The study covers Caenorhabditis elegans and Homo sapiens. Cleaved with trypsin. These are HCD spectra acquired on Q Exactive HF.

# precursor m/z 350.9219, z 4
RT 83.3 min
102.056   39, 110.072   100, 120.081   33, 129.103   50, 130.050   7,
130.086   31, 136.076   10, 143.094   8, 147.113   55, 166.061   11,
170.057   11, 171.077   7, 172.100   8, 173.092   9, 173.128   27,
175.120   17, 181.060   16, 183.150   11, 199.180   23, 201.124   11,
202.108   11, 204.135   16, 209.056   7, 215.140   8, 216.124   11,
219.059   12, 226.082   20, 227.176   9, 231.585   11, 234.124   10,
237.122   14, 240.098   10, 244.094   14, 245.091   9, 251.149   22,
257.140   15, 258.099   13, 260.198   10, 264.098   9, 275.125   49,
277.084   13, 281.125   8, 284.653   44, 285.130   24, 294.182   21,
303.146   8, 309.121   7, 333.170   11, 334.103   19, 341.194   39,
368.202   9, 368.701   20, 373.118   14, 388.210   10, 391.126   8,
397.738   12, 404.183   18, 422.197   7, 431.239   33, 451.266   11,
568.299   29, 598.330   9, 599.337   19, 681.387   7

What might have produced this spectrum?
{"ENM[+15.9949]ESLIHHFK": "99%"}

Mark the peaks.
147.113  y1
294.182  y2
431.239  y3
216.124  y3^2+
568.299  y4
284.653  y4^2+
681.387  y5
341.194  y5^2+
397.738  y6^2+
244.094  b2
391.126  b3
129.103  y1-H2O
130.086  y1-NH3
226.082  b2-H2O
373.118  b3-H2O
102.056  a1
173.128  int. SL-CO
199.180  int. LI-CO
201.124  int. SL
227.176  int. LI
251.149  int. IH
275.125  int. HH
277.084  int. M[+15.9949]E
388.210  int. IHH
422.197  int. HHF
451.266  int. SLIH
110.072  immonium H
120.081  immonium F